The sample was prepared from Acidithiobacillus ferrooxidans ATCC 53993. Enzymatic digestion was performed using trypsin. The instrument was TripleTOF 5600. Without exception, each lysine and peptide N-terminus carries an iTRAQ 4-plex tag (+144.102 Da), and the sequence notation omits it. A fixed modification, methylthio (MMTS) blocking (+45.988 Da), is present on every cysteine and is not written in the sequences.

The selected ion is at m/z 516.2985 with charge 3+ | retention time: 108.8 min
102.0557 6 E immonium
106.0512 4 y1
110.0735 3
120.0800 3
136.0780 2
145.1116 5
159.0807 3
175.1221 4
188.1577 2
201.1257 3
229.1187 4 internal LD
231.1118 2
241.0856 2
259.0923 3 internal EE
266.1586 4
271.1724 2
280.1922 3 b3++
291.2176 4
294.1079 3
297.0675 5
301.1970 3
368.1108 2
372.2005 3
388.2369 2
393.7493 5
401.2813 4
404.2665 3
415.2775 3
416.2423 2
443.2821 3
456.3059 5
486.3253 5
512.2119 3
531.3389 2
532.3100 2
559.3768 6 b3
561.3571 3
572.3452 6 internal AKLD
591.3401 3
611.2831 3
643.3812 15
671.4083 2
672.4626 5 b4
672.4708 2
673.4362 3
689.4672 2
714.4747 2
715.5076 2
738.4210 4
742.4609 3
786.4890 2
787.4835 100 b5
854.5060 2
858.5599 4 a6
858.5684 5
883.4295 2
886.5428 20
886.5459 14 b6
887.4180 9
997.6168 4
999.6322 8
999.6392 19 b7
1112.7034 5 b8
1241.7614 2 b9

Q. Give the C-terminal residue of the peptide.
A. That is serine (S).

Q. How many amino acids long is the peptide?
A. Residues: 12.

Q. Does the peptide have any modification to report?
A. Nope.

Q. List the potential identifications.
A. AAKLDVLLEEAS (confidence 99%)

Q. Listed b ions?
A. b3, b4, b5, b6, b7, b8 and b9.

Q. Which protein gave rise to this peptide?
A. Glutamate synthase large subunit (DN052_03995, A0A2W1KSB4), residues 1464 to 1475 (shared; other genes: 1).

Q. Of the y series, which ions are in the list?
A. y1.